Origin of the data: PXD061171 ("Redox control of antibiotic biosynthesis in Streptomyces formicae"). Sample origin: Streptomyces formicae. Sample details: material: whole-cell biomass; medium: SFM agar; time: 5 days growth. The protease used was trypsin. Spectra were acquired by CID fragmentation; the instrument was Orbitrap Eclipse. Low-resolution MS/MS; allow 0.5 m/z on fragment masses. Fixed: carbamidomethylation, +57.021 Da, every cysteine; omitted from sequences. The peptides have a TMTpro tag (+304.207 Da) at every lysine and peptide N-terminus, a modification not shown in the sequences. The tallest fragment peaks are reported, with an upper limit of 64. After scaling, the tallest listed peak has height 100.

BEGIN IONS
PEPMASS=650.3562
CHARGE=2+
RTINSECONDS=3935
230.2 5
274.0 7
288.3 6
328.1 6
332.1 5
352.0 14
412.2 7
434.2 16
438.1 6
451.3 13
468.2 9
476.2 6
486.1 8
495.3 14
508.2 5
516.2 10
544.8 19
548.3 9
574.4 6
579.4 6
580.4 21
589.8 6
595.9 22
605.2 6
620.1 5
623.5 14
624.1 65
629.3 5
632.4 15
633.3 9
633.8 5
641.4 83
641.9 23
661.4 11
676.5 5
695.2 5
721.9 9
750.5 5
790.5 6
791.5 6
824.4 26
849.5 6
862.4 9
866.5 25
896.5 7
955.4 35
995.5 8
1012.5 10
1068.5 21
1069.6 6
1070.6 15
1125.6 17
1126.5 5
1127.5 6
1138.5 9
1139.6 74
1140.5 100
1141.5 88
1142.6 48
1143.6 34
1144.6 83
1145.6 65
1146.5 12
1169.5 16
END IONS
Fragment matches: y4 at 476.2, y7 at 866.5, b1 at 434.2, b2 at 548.3, b3 at 661.4, b4 at 824.4, b5 at 955.4, b6 at 1068.5, b7 at 1125.6, y3-NH3 at 328.1, prec-H2O^2+ at 641.4, b6 iso1 at 1069.6, b7 iso1 at 1126.5
Peptide call: ENLYMIGR (0.99)
PTMs: only the fixed ones; Elemental formula: C51[13C]7H95N13[15N]2O16S; Theoretical neutral mass: 1298.6977 Da; Precursor error: +0.1 ppm; Matched intensity: 22%; Backbone bonds with an ion: 7 of 7; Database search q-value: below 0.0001; Precursor neutral mass: 1298.698 Da